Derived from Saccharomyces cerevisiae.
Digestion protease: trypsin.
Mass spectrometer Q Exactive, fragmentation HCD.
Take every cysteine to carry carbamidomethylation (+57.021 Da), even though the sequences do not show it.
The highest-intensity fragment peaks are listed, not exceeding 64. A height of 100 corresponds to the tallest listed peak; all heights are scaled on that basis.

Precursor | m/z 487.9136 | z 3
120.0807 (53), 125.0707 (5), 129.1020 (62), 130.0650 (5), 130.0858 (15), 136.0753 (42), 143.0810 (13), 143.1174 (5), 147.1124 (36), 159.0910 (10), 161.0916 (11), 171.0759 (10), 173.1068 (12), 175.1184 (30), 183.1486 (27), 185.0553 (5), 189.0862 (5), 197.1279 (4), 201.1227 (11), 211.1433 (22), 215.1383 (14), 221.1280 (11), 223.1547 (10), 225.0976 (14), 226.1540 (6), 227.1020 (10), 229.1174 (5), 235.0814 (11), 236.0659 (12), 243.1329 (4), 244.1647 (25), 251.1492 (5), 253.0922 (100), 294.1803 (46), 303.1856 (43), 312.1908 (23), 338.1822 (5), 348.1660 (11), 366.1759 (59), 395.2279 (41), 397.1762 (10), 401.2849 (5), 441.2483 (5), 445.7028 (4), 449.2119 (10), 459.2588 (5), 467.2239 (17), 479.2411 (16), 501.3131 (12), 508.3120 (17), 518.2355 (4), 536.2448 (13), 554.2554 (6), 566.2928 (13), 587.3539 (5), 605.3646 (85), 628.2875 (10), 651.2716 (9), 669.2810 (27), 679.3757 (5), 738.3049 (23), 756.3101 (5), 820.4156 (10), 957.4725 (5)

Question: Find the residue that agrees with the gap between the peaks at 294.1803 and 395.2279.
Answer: Peak-to-peak difference 101.0476; matches threonine (T), residue mass 101.0477.

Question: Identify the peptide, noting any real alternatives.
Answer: DHITSDSTPLTFK (0.99)

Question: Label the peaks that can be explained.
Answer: imm(F) = 120.0807; y1-H2O = 129.1020; y1-NH3 = 130.0858; y1 = 147.1124; internal TS-CO = 161.0916; internal TS-H2O = 171.0759; internal PL-CO = 183.1486; internal TS = 189.0862; internal IT-H2O = 197.1279; internal PL = 211.1433; internal IT = 215.1383; internal HI-CO = 223.1547; a2 = 225.0976; b2-H2O = 235.0814; internal HI = 251.1492; b2 = 253.0922; y2 = 294.1803; y5++ = 303.1856; internal TPL = 312.1908; a3 = 338.1822; b3-H2O = 348.1660; b3 = 366.1759; y3 = 395.2279; b4-H2O = 449.2119; internal PLTF = 459.2588; b4 = 467.2239; y4 = 508.3120; b5-H2O = 536.2448; b5 = 554.2554; y5-H2O = 587.3539; y5 = 605.3646; b6-H2O = 651.2716; b6 = 669.2810; b7-H2O = 738.3049; b7 = 756.3101

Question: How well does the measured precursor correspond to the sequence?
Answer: Referenced to the computed m/z of 487.9122, the error is +2.9 ppm.